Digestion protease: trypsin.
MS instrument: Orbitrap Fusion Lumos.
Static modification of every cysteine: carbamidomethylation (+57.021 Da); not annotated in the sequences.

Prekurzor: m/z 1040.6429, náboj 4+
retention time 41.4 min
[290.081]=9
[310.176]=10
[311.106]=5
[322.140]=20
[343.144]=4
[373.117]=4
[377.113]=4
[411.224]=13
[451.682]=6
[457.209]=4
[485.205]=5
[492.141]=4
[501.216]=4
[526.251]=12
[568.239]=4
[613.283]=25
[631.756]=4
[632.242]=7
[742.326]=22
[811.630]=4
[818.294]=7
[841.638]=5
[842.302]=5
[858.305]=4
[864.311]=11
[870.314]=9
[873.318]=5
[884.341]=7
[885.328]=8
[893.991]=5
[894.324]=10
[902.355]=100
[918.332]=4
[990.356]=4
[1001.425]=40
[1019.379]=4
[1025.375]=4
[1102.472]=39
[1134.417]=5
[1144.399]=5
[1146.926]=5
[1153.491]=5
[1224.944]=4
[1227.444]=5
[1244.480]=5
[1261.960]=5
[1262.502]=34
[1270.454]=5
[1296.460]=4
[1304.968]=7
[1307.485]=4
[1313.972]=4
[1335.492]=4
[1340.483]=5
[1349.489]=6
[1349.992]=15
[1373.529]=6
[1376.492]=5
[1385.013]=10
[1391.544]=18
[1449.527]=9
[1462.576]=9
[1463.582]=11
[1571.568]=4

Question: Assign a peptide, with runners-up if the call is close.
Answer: TGYYM[+15.9949]SNGECKPCTNHCSECSSAAECTVCESDTYK, probability 99%

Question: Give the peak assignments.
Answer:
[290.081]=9 internal-EC
[310.176]=10 y2
[311.106]=5 internal-YM[+15.9949]
[322.140]=20 b3
[343.144]=4 unknown
[373.117]=4 unknown
[377.113]=4 internal-CSE
[411.224]=13 y3
[451.682]=6 y7^2+
[457.209]=4 a4
[485.205]=5 b4
[492.141]=4 internal-CESD
[501.216]=4 y8^2+
[526.251]=12 y4
[568.239]=4 b5-64
[613.283]=25 y5
[631.756]=4 y10^2+
[632.242]=7 b5
[742.326]=22 y6
[811.630]=4 unknown
[818.294]=7 b20^3+
[841.638]=5 unknown
[842.302]=5 unknown
[858.305]=4 unknown
[864.311]=11 unknown
[870.314]=9 unknown
[873.318]=5 unknown
[884.341]=7 y7-18
[885.328]=8 y7-17
[893.991]=5 unknown
[894.324]=10 unknown
[902.355]=100 y7
[918.332]=4 unknown
[990.356]=4 unknown
[1001.425]=40 y8
[1019.379]=4 b9
[1025.375]=4 unknown
[1102.472]=39 y9
[1134.417]=5 unknown
[1144.399]=5 unknown
[1146.926]=5 b19^2+
[1153.491]=5 unknown
[1224.944]=4 unknown
[1227.444]=5 unknown
[1244.480]=5 unknown
[1261.960]=5 unknown
[1262.502]=34 y10
[1270.454]=5 b21^2+
[1296.460]=4 unknown
[1304.968]=7 b22-18^2+
[1307.485]=4 unknown
[1313.972]=4 b22^2+
[1335.492]=4 unknown
[1340.483]=5 b23-18^2+
[1349.489]=6 b23^2+
[1349.992]=15 b23^2+ 13C
[1373.529]=6 y11-18
[1376.492]=5 b24-17^2+
[1385.013]=10 b24^2+
[1391.544]=18 y11
[1449.527]=9 b25^2+
[1462.576]=9 y12
[1463.582]=11 y12 13C
[1571.568]=4 b27-17^2+

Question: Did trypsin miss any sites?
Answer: None were missed.

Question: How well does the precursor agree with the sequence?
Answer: Taking 1040.6425 as the calculated m/z, the error equals +0.3 ppm.

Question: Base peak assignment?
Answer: That's y7 at m/z 902.355, in other words the last 7 residues (CESDTYK), charge 1+.

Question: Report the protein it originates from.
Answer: Gal/GalNAc lectin subunit Igl2 (EHI_065330, C4M6L0), residues 876 to 910 (not unique: other genes encoding it, 1).